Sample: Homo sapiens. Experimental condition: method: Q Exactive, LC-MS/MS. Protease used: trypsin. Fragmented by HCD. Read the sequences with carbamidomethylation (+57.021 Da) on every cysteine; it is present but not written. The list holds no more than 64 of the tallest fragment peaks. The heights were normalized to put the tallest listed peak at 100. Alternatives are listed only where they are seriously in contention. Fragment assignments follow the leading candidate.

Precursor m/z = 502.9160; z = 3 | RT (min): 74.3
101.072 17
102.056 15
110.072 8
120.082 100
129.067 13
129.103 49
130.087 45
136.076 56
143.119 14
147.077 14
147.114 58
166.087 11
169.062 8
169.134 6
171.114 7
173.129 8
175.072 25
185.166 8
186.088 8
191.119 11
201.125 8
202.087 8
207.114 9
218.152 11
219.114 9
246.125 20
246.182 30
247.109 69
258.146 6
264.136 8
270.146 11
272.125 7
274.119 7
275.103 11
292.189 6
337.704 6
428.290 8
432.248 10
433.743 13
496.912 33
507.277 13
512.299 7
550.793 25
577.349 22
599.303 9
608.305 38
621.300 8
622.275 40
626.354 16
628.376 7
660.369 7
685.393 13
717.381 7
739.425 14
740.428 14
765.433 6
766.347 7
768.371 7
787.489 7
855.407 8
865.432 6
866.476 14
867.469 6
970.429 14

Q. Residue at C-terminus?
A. K, lysine.

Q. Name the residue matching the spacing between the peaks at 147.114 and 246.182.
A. The gap is 99.068, which matches valine (V), residue mass 99.068.

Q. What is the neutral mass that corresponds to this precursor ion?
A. 1505.726 Da, found by subtracting 1.00728 from the m/z and multiplying the difference by 3.

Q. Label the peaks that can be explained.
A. 101.072 a1; 102.056 imm. E; 120.082 imm. F; 129.103 y1-H2O; 130.087 y1-NH3; 136.076 imm. Y; 147.114 y1; 246.182 y2; 264.136 a2; 274.119 b2-H2O; 275.103 b2-NH3; 433.743 y7++; 496.912 p-H2O+++; 507.277 y8++; 550.793 y9++; 599.303 y10-H2O++; 608.305 y10++; 622.275 b10-H2O++; 765.433 y6; 866.476 y7

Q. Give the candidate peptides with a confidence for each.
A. QYDSFTYRAEVK
Chance of being right: 99%

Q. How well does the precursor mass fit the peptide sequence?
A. Error +7.4 ppm vs. calculated m/z 502.9123.